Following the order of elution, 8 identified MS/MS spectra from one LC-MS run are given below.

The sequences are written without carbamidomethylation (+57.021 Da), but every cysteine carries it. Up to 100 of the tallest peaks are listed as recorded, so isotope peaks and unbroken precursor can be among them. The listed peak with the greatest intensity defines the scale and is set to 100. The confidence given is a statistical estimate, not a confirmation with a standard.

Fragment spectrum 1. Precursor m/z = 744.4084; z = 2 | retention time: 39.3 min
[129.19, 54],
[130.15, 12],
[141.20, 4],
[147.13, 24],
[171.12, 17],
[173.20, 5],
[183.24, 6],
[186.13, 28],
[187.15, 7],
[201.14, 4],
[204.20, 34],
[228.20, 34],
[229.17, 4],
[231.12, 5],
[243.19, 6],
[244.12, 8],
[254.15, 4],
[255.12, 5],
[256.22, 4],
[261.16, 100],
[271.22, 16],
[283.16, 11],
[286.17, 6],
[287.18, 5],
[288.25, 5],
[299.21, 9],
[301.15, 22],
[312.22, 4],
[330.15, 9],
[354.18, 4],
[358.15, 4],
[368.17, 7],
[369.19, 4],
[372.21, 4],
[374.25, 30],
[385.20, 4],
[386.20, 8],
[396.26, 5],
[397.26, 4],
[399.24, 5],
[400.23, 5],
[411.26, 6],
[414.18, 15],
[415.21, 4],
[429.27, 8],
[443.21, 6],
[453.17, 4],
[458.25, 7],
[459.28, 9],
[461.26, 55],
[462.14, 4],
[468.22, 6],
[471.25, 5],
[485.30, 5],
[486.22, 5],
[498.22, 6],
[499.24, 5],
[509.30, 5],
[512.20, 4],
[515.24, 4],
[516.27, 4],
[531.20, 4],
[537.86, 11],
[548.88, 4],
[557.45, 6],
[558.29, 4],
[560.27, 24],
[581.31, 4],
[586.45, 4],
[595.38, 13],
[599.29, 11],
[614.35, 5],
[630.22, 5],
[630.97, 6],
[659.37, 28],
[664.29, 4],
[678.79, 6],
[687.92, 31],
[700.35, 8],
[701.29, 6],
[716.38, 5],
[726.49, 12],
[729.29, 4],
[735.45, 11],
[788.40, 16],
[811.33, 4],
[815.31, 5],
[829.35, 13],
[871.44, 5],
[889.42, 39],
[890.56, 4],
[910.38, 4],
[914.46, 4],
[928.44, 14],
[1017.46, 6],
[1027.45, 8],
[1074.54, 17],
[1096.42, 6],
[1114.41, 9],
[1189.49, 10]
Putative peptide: LGGADGKTEVVSIGGK
P(correct): 99%
Also possible: none
Fragment ions: 129.19 = y1-H2O, 147.13 = y1, 171.12 = b2, 186.13 = y2-H2O, 204.20 = y2, 228.20 = b3, 243.19 = y3-H2O, 244.12 = y3-NH3, 261.16 = y3, 271.22 = a4, 299.21 = b4, 374.25 = y4, 386.20 = a5, 396.26 = b5-H2O, 414.18 = b5, 415.21 = b5 M+1, 453.17 = b6-H2O, 461.26 = y5, 462.14 = y5 M+1, 471.25 = b6, 509.30 = y10²⁺, 537.86 = y11²⁺, 560.27 = y6, 581.31 = b7-H2O, 595.38 = y12²⁺, 599.29 = b7, 659.37 = y7, 687.92 = y15²⁺, 700.35 = b8, 735.45 = prec-H2O²⁺, 788.40 = y8, 811.33 = b9-H2O, 829.35 = b9, 871.44 = y9-H2O, 889.42 = y9, 890.56 = y9 M+1, 910.38 = b10-H2O, 928.44 = b10, 1027.45 = b11, 1074.54 = y11, 1114.41 = b12, 1189.49 = y12

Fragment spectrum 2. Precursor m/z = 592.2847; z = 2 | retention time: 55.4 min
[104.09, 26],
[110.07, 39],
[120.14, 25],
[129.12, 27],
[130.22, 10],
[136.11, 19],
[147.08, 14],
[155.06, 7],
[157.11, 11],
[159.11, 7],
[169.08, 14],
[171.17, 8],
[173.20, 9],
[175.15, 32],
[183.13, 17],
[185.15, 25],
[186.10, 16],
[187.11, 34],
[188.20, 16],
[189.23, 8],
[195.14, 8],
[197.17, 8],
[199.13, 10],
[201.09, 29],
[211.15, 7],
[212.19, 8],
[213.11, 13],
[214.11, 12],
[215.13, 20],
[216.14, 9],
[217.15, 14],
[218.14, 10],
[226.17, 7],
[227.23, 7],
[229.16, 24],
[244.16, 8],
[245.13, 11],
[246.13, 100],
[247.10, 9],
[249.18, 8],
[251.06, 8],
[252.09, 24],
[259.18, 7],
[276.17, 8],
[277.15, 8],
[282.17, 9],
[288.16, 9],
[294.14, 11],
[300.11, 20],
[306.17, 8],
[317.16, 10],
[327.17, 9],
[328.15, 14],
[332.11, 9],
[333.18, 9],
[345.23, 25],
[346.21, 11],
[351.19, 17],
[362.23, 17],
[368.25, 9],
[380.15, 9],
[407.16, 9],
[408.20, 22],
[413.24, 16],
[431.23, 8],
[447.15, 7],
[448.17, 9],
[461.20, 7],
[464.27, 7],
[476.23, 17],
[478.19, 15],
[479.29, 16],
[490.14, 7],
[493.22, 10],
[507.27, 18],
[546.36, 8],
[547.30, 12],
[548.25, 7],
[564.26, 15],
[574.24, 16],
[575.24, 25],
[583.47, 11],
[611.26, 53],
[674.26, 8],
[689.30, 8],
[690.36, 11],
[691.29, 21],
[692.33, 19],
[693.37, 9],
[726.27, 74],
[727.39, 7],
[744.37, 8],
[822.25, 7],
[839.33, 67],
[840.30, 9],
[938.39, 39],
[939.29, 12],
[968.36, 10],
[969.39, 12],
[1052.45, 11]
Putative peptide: MNVIDYCLR
P(correct): 99%
Also possible: none
Fragment ions: 136.11 = Y immonium, 157.11 = y1-H2O, 175.15 = y1, 229.16 = b2-NH3, 246.13 = b2, 288.16 = y2, 317.16 = a3, 327.17 = b3-H2O, 328.15 = b3-NH3, 345.23 = b3, 448.17 = y3, 583.47 = prec-H2O²⁺, 611.26 = y4, 726.27 = y5, 727.39 = y5 M+1, 822.25 = y6-NH3, 839.33 = y6, 840.30 = y6 M+1, 938.39 = y7, 939.29 = y7 M+1, 1052.45 = y8

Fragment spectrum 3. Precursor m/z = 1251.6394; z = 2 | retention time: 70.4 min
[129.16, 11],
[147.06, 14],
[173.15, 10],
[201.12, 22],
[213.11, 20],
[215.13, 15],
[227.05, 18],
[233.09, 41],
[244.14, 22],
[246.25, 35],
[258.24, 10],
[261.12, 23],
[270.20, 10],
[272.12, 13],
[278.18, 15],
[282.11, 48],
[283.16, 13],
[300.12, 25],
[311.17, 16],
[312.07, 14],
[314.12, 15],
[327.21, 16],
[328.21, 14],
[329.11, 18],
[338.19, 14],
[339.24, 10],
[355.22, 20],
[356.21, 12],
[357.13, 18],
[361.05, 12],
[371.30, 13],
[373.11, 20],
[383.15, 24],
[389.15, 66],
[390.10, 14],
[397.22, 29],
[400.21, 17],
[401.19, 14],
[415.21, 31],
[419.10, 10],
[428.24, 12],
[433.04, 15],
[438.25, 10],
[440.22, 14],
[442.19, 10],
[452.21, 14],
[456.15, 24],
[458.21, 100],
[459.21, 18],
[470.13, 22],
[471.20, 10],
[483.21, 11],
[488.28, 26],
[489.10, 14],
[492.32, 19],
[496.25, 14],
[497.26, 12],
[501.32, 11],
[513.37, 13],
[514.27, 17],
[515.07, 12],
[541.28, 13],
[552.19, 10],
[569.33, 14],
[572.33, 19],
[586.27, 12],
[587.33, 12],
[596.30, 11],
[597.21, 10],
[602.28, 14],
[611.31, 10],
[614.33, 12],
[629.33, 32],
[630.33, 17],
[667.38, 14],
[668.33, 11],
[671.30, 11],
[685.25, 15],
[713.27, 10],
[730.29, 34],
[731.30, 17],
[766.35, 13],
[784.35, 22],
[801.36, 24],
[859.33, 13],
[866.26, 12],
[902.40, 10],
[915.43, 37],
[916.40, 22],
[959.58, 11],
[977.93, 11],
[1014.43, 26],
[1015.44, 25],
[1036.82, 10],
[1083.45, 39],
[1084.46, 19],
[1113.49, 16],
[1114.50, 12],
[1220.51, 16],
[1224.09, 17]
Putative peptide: VSLMTPYQVNQQVVNATGNPDVK
P(correct): 99%
Also possible: none
Fragment ions: 147.06 = y1, 246.25 = y2, 272.12 = a3, 282.11 = b3-H2O, 300.12 = b3, 361.05 = y3, 440.22 = y4-H2O, 458.21 = y4, 459.21 = y4 M+1, 514.27 = b5-H2O, 572.33 = y5, 611.31 = b6-H2O or y6-H2O, 629.33 = b6 or y6, 713.27 = y7-NH3, 730.29 = y7, 731.30 = y7 M+1, 784.35 = y8-NH3, 801.36 = y8, 902.40 = b8-H2O, 915.43 = y9, 916.40 = y9 M+1, 1014.43 = y10, 1113.49 = y11, 1114.50 = y11 M+1

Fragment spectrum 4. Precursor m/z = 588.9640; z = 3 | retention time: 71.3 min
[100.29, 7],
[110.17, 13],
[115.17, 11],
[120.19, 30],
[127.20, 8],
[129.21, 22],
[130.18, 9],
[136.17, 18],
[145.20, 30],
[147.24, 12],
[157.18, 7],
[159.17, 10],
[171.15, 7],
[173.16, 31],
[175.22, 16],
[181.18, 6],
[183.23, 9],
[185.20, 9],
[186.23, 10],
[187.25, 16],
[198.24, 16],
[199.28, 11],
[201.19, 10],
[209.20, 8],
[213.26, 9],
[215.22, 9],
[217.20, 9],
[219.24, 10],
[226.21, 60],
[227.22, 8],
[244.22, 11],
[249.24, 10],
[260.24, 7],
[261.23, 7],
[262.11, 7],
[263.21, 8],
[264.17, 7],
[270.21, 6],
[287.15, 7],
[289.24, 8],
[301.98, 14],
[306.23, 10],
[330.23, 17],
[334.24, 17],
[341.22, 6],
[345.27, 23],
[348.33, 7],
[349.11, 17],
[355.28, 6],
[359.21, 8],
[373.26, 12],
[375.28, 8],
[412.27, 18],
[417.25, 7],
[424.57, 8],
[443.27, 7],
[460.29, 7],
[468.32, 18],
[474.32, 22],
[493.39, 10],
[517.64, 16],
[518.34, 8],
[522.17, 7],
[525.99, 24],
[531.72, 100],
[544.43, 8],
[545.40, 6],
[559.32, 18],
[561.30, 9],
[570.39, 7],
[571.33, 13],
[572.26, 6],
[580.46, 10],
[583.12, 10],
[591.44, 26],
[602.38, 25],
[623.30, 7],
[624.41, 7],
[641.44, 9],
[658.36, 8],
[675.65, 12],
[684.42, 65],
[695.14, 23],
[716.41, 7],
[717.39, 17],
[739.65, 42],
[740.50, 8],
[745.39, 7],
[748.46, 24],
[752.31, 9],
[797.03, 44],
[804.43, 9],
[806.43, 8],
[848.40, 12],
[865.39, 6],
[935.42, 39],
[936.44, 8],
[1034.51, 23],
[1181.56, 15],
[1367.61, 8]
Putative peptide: ATPQWFVSMDKEGLR
P(correct): 99%
Also possible: none
Fragment ions: 120.19 = F immonium, 145.20 = a2, 157.18 = y1-H2O, 159.17 = W immonium, 173.16 = b2 or y3²⁺, 175.22 = y1, 345.27 = y3, 359.21 = y6²⁺, 468.32 = y8²⁺, 474.32 = y4, 517.64 = y9²⁺, 531.72 = y13³⁺, 591.44 = y10²⁺, 602.38 = y5, 684.42 = y11²⁺, 717.39 = y6, 739.65 = b13²⁺, 748.46 = y12²⁺, 797.03 = y13²⁺, 848.40 = y7, 935.42 = y8, 936.44 = y8 M+1, 1034.51 = y9, 1181.56 = y10, 1367.61 = y11

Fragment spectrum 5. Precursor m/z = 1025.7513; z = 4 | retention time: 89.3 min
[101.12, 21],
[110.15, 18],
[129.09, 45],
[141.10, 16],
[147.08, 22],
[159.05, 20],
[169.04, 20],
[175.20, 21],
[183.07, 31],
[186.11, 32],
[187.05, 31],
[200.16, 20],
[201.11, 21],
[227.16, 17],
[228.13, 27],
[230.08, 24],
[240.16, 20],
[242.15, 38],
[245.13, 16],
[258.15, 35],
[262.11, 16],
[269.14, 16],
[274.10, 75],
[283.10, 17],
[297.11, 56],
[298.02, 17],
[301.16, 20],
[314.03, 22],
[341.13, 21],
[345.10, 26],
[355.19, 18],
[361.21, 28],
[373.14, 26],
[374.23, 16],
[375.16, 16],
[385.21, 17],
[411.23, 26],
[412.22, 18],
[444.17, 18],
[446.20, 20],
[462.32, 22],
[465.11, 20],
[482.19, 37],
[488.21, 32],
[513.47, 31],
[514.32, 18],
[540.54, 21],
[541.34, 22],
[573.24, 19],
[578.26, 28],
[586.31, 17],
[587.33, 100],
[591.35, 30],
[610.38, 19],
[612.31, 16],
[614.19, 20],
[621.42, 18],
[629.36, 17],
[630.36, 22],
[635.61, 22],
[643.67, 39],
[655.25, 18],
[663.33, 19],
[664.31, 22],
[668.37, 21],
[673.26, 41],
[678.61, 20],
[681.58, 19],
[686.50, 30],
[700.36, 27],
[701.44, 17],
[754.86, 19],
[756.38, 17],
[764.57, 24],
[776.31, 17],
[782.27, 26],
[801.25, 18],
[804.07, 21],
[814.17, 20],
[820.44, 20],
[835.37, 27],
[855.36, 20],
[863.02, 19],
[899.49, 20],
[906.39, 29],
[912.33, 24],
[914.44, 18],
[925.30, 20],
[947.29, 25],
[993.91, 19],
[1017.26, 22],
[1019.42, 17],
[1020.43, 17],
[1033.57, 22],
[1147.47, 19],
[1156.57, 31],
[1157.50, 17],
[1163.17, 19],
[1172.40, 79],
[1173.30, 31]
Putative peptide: TGDVDGKPAAGGM[Oxidation]LLQVMPAQNAQAEDFDHLAMLTETIK
P(correct): 95%
Also possible: TGDVDGKPAAGGMLLQVM[Oxidation]PAQNAQAEDFDHLAMLTETIK (prob. 5%)
Same sequence; the site is what is uncertain.
Fragment ions for the leading candidate: 110.15 = H immonium, 129.09 = y1-H2O, 147.08 = y1, 159.05 = b2, 242.15 = y2-H2O, 274.10 = b3, 345.10 = a4, 361.21 = y3, 373.14 = b4, 488.21 = b5, 573.24 = y5-H2O, 587.33 = b13²⁺, 591.35 = y5, 643.67 = b14²⁺, 655.25 = b7-H2O, 673.26 = b7, 700.36 = b15²⁺, 764.57 = b16²⁺, 835.37 = y7, 906.39 = y8, 912.33 = b10, 1156.57 = y10, 1157.50 = y10 M+1, 1172.40 = y21²⁺

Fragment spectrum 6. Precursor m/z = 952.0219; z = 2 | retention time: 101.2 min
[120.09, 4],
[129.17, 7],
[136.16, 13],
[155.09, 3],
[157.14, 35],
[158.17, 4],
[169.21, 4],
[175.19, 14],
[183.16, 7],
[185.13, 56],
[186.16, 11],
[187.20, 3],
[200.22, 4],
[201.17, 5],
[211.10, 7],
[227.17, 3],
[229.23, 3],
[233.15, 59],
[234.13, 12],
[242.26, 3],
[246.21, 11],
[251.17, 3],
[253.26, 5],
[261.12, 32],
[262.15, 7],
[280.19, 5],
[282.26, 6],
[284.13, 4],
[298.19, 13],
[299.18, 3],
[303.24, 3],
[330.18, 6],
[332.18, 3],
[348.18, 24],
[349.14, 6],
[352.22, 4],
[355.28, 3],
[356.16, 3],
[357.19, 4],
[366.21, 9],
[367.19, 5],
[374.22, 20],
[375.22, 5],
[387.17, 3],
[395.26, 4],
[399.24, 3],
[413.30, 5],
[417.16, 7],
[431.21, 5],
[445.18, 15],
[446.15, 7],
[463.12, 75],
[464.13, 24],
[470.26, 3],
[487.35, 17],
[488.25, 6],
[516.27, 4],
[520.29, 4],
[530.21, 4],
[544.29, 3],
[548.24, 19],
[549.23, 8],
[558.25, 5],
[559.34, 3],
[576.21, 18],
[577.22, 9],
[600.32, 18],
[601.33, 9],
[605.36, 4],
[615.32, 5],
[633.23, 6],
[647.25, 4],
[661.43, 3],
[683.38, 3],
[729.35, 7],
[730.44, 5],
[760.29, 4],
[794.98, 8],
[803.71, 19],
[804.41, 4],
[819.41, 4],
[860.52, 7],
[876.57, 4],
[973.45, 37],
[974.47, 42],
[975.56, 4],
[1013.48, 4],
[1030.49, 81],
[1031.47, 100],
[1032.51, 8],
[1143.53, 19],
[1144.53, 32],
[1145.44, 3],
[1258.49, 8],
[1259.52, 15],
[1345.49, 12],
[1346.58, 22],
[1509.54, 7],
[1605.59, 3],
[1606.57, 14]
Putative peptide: ALLPYSDIGPFELLQAR
P(correct): 99%
Also possible: none
Fragment ions: 120.09 = F immonium, 136.16 = Y immonium, 157.14 = a2, 175.19 = y1, 185.13 = b2, 246.21 = y2, 280.19 = b3-H2O, 298.19 = b3, 356.16 = y3-H2O, 357.19 = y3-NH3, 374.22 = y3, 375.22 = y3 M+1, 395.26 = b4, 470.26 = y4-NH3, 487.35 = y4, 488.25 = y4 M+1, 530.21 = a5, 558.25 = b5, 600.32 = y5, 601.33 = y5 M+1, 729.35 = y6, 760.29 = b7, 803.71 = y14²⁺, 876.57 = y7, 973.45 = y8, 1013.48 = y9-NH3, 1030.49 = y9, 1143.53 = y10, 1345.49 = y12

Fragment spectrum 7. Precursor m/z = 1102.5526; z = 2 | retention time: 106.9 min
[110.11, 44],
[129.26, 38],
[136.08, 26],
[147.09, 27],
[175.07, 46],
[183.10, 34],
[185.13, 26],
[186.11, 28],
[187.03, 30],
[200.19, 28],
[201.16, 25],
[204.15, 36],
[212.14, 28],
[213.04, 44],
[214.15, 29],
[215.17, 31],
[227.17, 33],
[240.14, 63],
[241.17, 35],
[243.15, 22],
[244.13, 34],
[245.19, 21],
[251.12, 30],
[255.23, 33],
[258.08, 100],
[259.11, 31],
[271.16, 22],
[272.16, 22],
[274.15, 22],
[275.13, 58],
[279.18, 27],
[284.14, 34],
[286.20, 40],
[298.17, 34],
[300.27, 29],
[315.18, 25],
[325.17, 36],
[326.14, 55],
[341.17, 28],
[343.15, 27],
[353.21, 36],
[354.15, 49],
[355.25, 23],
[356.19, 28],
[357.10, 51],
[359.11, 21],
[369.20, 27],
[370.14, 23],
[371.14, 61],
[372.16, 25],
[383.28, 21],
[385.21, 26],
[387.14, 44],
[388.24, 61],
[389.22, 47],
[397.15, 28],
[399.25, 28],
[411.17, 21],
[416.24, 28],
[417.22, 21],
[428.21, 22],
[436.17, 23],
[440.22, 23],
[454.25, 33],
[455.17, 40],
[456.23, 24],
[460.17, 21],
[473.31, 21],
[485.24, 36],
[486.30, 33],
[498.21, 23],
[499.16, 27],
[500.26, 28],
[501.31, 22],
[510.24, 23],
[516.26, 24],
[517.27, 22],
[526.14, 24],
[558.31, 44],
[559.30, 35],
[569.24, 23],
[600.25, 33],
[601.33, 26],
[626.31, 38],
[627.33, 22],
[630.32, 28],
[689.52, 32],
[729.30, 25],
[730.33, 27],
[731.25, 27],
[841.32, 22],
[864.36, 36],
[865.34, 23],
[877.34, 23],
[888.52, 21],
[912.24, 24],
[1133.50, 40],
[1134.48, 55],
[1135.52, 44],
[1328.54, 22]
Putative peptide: EQITDGLENAPEAFMGLLAGK
P(correct): 99%
Also possible: none
Fragment ions: 147.09 = y1, 186.11 = y2-H2O, 204.15 = y2, 240.14 = b2-H2O, 258.08 = b2, 275.13 = y3, 343.15 = a3, 353.21 = b3-H2O, 354.15 = b3-NH3, 371.14 = b3, 388.24 = y4, 454.25 = b4-H2O, 455.17 = b4-NH3, 501.31 = y5, 558.31 = y6, 569.24 = b5-H2O, 626.31 = b6-H2O, 729.30 = a7, 1133.50 = y11

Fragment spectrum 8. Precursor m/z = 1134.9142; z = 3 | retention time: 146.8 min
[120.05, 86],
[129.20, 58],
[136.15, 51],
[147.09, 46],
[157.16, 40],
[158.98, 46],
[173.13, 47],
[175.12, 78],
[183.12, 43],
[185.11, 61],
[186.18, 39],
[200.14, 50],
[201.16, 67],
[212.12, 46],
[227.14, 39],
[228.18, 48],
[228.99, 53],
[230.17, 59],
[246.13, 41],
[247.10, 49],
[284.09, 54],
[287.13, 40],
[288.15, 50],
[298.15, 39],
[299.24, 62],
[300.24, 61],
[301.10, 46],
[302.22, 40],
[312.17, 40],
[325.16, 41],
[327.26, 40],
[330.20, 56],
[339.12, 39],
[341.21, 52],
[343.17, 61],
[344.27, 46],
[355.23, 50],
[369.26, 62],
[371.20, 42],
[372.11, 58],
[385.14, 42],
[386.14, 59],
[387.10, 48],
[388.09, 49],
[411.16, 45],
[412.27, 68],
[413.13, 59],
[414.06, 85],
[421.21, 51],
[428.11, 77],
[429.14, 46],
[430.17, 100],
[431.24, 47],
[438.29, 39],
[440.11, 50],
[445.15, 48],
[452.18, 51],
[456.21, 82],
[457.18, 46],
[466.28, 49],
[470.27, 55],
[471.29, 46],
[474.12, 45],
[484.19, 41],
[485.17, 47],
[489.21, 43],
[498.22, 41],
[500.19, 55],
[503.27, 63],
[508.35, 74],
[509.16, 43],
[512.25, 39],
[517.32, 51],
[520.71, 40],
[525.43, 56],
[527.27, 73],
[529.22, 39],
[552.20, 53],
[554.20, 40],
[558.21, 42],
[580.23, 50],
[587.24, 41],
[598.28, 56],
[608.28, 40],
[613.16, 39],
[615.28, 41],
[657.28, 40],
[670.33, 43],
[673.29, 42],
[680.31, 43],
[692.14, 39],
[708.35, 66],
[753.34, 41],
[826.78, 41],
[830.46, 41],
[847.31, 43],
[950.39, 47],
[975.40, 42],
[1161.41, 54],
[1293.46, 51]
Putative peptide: TGAILAATQLDDGQLLVQAVMNNDLEAESVFR
P(correct): 90%
Also possible: none
Fragment ions: 120.05 = F immonium, 158.98 = b2, 175.12 = y1, 230.17 = b3, 343.17 = b4, 421.21 = y3, 456.21 = b5, 508.35 = y4, 527.27 = b6, 598.28 = b7, 708.35 = y6, 950.39 = y8, 1293.46 = y11

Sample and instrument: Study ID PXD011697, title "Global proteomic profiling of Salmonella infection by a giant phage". Taxonomy: Salmonella phage SPN3US. The sample: material: cells; medium: M9CA medium with glucose. The digestion used trypsin. Mass spectrometer used: Orbitrap Fusion Lumos. Fragment masses are of low resolution, good to about 0.5 m/z.